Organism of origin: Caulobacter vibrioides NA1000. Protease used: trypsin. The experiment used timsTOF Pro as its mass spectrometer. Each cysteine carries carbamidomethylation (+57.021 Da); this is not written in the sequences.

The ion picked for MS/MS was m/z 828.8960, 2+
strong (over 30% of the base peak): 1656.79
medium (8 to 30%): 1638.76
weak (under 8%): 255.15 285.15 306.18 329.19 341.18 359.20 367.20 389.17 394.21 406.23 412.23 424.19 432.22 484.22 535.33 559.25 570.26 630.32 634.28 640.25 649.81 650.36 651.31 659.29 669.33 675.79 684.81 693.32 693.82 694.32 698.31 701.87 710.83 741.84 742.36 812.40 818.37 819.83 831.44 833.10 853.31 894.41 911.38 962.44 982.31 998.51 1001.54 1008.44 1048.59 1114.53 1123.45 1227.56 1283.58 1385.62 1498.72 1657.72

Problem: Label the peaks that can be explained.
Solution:
precursor	1656.79
y13	1498.72
y7	812.40
b7	659.29
y8	998.51
y4	406.23
y12^2+	693.32
y11^2+	649.81
y12-NH3^2+	684.81
y12	1385.62
b4-H2O	341.18
b9	1008.44
b5-H2O	412.23
b10	1123.45
y10	1227.56

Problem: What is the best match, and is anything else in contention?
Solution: TGISANDWYDKTTGK
Conf.: firm
Runners-up: none found

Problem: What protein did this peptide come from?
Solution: Alkaline phosphatase (CCNA_02545, A0A0H3CCE1), residues 87 to 101.

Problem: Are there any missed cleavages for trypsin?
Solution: Yes, 1: after K11.

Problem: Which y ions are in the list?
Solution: y4, y7, y8, y10, y11, y12 and y13.

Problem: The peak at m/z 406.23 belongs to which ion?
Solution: The ion observed at m/z 406.23 is y4. It represents the last 4 residues (TTGK), charge 1+.